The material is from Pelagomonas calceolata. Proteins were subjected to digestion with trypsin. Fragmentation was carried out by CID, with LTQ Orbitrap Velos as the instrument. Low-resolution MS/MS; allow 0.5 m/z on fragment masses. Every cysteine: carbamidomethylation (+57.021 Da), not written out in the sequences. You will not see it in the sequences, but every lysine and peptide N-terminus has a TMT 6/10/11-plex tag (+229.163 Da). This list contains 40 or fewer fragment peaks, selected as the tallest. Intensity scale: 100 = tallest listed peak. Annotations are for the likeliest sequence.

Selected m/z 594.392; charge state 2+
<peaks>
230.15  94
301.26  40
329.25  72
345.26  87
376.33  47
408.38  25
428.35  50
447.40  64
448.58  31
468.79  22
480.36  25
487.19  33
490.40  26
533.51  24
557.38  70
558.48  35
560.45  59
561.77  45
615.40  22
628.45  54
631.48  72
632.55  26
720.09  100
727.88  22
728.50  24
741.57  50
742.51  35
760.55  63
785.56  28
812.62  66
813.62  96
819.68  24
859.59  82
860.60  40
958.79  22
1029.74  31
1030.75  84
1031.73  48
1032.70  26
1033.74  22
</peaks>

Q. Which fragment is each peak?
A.
* 301.26 = a1
* 329.25 = b1
* 376.33 = y1
* 428.35 = b2
* 447.40 = y2
* 557.38 = b3
* 560.45 = y3
* 628.45 = b4
* 631.48 = y4
* 632.55 = y4 13C
* 741.57 = b5
* 760.55 = y5
* 812.62 = b6
* 859.59 = y6
* 860.60 = y6 13C

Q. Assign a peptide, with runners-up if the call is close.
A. VVEALAK
Estimated confidence: confident

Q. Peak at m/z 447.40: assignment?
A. The ion at m/z 447.40 is y2, corresponding to the last 2 residues (AK), charge 1+.

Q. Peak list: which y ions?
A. y1, y2, y3, y4, y5 and y6.

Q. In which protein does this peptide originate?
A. JmjC domain-containing protein (PECAL_2P00550, A0A8J2S7Q2), residues 580 to 586 (shared; other genes: 2).

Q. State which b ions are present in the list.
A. b1, b2, b3, b4, b5 and b6.